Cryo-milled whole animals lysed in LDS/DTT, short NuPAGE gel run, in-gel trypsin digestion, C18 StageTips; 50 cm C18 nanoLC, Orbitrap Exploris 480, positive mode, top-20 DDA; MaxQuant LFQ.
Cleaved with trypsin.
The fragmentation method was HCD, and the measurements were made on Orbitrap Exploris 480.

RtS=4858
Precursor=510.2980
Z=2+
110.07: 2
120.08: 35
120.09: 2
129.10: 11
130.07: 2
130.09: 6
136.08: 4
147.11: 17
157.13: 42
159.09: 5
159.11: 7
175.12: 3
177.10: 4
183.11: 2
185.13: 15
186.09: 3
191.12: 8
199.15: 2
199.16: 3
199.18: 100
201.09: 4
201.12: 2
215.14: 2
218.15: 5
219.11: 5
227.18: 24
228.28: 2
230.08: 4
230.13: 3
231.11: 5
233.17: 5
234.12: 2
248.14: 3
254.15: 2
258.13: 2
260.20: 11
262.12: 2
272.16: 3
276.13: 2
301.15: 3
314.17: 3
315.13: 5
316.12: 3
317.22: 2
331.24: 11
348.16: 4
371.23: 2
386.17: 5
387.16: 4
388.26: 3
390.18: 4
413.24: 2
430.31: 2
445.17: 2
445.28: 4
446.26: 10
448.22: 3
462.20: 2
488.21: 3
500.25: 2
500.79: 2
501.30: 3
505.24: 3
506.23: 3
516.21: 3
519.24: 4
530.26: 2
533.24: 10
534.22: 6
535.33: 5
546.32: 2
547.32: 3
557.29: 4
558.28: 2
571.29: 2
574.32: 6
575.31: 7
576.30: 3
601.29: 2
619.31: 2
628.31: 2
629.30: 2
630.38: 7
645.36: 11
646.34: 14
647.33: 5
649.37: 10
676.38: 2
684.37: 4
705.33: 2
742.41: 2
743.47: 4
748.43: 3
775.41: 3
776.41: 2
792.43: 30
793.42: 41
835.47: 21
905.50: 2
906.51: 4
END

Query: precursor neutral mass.
The expression (m/z − 1.00728) × 2 evaluates to 1018.581 Da.

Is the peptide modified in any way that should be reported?
None.

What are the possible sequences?
ALSVNFQLK [near certain, 99%]

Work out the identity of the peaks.
120.08: Imm-F, 129.10: y1-H2O, 130.09: y1-NH3, 147.11: y1, 157.13: a2, 185.13: b2, 254.15: b3-H2O, 260.20: y2, 272.16: b3, 301.15: int(SVN), 371.23: b4, 388.26: y3, 390.18: int(NFQ), 448.22: int(SVNF), 501.30: prec-H2O^2, 535.33: y4, 649.37: y5, 748.43: y6, 835.47: y7
Likely co-fragmented peptide: LIFAENAIK/2 at m/z 509.80, with 227.18: b2, 331.24: y3, 445.28: y4, 574.32: y5, 645.36: y6, 792.43: y7